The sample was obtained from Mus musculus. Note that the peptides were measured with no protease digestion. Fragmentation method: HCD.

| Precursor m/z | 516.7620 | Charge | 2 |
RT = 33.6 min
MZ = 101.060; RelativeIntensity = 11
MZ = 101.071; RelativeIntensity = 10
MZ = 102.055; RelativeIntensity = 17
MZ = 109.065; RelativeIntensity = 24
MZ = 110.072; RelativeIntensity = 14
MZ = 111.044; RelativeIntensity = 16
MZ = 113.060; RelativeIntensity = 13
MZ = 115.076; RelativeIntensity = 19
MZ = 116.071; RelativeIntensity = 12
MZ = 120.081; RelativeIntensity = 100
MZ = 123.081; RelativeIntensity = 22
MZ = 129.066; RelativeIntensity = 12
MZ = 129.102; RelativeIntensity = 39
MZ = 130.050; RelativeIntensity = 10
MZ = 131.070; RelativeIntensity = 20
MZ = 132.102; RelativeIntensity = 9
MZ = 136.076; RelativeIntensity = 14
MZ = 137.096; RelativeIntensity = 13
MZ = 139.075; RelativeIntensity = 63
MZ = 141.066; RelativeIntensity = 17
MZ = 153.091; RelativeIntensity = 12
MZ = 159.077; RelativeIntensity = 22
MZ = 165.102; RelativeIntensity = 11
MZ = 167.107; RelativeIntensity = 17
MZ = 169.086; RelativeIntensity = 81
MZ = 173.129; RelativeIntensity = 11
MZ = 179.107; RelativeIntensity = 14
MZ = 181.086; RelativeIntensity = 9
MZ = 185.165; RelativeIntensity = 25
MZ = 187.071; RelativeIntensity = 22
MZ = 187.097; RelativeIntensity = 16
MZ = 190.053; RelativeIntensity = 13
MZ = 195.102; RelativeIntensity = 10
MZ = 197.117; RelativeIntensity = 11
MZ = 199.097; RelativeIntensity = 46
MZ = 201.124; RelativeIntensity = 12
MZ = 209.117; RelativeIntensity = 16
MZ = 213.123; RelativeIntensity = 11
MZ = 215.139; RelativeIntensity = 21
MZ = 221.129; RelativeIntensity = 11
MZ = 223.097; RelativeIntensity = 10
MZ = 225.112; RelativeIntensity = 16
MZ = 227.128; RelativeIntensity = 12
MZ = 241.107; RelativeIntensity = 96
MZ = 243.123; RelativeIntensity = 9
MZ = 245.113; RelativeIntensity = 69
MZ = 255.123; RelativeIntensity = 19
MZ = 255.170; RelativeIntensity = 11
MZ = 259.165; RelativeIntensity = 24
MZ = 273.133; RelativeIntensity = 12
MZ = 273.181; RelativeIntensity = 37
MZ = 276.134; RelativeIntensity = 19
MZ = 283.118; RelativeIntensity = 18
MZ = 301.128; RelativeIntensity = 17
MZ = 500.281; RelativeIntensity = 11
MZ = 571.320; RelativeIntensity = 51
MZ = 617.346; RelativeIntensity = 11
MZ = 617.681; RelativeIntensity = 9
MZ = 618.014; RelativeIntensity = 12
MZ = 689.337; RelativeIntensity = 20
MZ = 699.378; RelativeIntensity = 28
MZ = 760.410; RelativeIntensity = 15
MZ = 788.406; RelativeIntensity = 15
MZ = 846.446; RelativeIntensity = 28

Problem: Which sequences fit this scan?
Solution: GEFQARVPE (99%)

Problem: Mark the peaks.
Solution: {"101.071": "Imm-Q", "102.055": "Imm-E", "120.081": "Imm-F", "130.050": "y1-H2O", "159.077": "a2", "187.071": "b2", "245.113": "y2", "500.281": "y4", "571.320": "y5", "689.337": "b6", "699.378": "y6", "760.410": "a7", "788.406": "b7", "846.446": "y7"}

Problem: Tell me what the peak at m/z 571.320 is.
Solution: m/z 571.320 is y5: the last 5 residues (ARVPE), charge 1+.

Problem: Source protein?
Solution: Neurosecretory protein VGF (Vgf, Q0VGU4), residues 214 to 222.

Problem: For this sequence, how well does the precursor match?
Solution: The deviation from the calculated m/z of 516.7591 is +5.6 ppm.